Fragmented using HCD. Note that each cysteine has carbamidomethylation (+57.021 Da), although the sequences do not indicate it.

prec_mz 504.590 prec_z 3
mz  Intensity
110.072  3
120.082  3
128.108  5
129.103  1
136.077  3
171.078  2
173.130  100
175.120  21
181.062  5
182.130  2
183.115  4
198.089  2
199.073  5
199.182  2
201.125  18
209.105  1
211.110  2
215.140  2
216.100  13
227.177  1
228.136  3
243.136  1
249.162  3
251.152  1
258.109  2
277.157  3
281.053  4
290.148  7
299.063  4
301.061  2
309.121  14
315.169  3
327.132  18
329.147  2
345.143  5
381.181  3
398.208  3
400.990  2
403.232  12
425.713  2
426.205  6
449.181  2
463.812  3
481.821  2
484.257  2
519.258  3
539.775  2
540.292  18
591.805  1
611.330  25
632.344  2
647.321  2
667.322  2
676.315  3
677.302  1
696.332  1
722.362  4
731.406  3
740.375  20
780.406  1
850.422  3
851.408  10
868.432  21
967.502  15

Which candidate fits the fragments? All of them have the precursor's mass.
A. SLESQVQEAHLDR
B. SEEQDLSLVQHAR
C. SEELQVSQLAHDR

A

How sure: 0.99
Marked peaks: Imm-H (110.072), a2 (173.130), y1 (175.120), b2-H2O (183.115), internal-SQ-H2O (198.089), b2 (201.125), internal-AH (209.105), internal-LE-CO (215.140), internal-SQ (216.100), internal-QV (228.136), internal-LE (243.136), internal-HL (251.152), internal-QE (258.109), y2 (290.148), internal-SQV (315.169), internal-ESQ-H2O (327.132), internal-QEA (329.147), internal-ESQ (345.143), y3 (403.232), y7-H2O^2 (425.713), y7-NH3^2 (426.205), y8^2 (484.257), y9-NH3^2 (539.775), y4 (540.292), y10^2 (591.805), y5 (611.330), y11-H2O^2 (647.321), y6-H2O (722.362), y6 (740.375), y7-H2O (850.422), y7-NH3 (851.408), y7 (868.432), y8 (967.502)